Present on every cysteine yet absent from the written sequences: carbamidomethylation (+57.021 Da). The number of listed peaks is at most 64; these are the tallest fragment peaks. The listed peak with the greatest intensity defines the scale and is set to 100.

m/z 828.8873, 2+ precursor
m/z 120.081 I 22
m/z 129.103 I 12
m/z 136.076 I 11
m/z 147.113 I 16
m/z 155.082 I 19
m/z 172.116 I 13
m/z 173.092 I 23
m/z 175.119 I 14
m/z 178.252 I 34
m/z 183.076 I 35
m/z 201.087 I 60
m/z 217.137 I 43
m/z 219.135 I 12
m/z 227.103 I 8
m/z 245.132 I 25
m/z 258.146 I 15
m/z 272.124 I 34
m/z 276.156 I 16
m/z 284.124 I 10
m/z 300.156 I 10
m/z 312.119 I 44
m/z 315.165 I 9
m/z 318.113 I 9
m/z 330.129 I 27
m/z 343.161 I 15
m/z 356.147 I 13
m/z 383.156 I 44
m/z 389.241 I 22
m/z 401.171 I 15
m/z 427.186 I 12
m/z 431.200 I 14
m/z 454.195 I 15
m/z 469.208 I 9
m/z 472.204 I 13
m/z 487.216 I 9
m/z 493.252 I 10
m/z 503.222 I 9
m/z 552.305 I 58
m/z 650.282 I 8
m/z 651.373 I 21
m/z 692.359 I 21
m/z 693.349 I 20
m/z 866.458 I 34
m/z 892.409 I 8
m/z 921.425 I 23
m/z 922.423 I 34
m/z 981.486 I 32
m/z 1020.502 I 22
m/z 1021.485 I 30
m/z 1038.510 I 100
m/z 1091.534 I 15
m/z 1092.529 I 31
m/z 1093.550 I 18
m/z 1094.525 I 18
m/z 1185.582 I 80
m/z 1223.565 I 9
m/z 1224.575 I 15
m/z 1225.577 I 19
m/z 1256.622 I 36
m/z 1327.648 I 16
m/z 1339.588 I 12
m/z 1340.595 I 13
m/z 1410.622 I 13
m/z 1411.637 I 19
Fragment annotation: y1 +K at 147.113, y2 +E at 276.156, y3 +L at 389.241, y4 +Y at 552.305, y5 +V at 651.373, y7 +SQ at 866.458, y8 +N[Deamidated] at 981.486, y9 +G at 1038.510, y10 +F at 1185.582, y11 +A at 1256.622, y12 +A at 1327.648, b2 +EA at 201.087, b3 +E at 330.129, b4 +A at 401.171, b5 +A at 472.204, y1-H2O at 129.103, y2-H2O at 258.146, y9-H2O at 1020.502, y9-NH3 at 1021.485, b2-H2O at 183.076, b3-H2O at 312.119, b4-H2O at 383.156, b5-H2O at 454.195, a2 at 173.092, AEA internal at 272.124, SQV internal at 315.165, AEAA internal at 343.161, Imm-F at 120.081, Imm-Y at 136.076
Sequence: EAEAAFGN[Deamidated]SQVYLEK, 95%
Formula: C73H109N17O27 | Matched intensity: 60% | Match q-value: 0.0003 | Measured neutral mass: 1655.760 Da

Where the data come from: Taxon: Moorella thermoacetica ATCC 39073. Experimental condition: strain: ATCC 39073. Enzyme: trypsin. The spectra come from Orbitrap Fusion Lumos, and fragmentation was by HCD.